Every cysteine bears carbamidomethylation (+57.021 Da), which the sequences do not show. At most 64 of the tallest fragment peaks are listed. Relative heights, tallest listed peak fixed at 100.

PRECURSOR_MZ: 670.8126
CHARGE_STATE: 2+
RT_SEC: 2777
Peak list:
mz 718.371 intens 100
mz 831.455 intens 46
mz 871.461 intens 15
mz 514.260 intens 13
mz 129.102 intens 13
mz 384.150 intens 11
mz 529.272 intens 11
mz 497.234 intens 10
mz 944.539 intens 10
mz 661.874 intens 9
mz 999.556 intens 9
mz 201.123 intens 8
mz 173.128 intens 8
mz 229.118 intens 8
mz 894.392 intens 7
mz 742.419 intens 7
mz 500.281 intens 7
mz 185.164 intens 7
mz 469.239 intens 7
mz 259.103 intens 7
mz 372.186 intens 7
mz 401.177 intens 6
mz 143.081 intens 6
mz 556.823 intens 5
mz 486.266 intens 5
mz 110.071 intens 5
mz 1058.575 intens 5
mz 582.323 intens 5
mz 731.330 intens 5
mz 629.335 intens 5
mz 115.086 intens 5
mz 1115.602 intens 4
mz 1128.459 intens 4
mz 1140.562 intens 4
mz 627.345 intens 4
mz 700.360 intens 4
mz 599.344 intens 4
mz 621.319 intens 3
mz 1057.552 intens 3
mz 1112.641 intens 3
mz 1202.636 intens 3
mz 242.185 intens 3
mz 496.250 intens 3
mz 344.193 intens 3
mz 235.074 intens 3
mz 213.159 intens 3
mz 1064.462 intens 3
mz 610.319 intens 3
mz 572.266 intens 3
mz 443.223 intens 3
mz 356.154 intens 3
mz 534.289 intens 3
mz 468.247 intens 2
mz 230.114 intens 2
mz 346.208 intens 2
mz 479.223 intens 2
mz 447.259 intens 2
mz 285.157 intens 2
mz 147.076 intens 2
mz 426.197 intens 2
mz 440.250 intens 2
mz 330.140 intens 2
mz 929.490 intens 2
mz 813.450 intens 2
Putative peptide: VLSM[Oxidation]YSDPEQR
Conf.: probable
Not ruled out: none found
Modified residues: oxidation on M4
Molecular formula: C56H89N15O21S
Monoisotopic mass: 1339.6078 Da
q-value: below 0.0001
Neutral mass: 1339.611 Da
Order not fixed by the main ion series: V1-L2, S3-M4, S6-D7, P8-R11
Annotation:
* 529.272 = y4
* 894.392 = y7
* 185.164 = a2
* 731.330 = y6
* 1128.459 = y9
* 213.159 = b2
* 1064.462 = y9-CH4SO
Another precursor seems to contribute: EVIKEIQTAGPR (2+, m/z 670.88): b2 229.118, y6 629.335, y7 742.419, y8 871.461, y9 999.556, y10 1112.641

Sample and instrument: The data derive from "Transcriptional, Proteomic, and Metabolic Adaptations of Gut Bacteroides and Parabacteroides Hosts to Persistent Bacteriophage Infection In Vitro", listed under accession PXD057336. Enzyme: trypsin. Recorded with HCD fragmentation (instrument: Orbitrap Exploris 480).